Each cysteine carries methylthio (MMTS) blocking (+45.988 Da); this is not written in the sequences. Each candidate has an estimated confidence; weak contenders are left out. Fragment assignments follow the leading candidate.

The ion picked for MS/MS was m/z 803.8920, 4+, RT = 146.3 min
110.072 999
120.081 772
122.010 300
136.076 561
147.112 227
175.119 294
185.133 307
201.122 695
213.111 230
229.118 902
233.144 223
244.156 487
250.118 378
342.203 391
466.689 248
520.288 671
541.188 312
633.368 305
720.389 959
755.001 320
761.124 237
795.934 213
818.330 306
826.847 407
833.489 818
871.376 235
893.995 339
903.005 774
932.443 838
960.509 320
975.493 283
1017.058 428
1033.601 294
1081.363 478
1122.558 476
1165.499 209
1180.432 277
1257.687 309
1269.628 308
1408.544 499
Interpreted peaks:
175.12 → y1 +R
520.29 → y4 +PTF
633.37 → y5 +L
833.49 → y7 +IS
1033.60 → y9 +TV
1257.69 → y11 +SH
903.01 → y16(2+)
960.51 → y17(2+) +D
1017.06 → y18(2+) +L
818.33 → b7
466.69 → b8(2+) +N
1081.36 → b9 +C
541.19 → b9(2+)
1180.43 → b10 +V
1408.54 → b12 +LD
871.38 → b15(2+) +PVH
795.93 → y14-18(2+)
894.00 → y16-18(2+)
201.12 → internal IS
229.12 → internal LD
110.07 → immonium H
120.08 → immonium F
Match: SCRPNDVNCVLDPVHTISHTVISLPTFR
How sure: 90%
Competing matches: nothing close
Mods: only the fixed ones | Formula: C137H222N40O41S4 | Error: -0.3 ppm | Intensity explained: 59% | Backbone bonds with an ion: 13 of 27 | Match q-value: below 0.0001 | Taxon: Gallus gallus | Residues whose order the peaks leave open: S1-V7, P13-H15, T16-I17, S18-H19, T20-V21, I22-S23, P25-F27

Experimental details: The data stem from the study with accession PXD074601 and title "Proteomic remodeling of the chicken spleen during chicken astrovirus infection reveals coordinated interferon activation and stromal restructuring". Taxonomy: Gallus gallus. Spleen homogenized in SDS buffer, FASP digestion with trypsin/LysC after TCEP reduction and MMTS alkylation; nanoAcquity UPLC RP-18 160 min gradient, Q Exactive, data-dependent top-12 MS/MS, label-free quantification. Recorded for this sample: strain: specific-pathogen-free White Leghorn; material: spleen; time: 4 days post-infection. Digestion enzyme: trypsin. Mass spectrometer used: Q Exactive.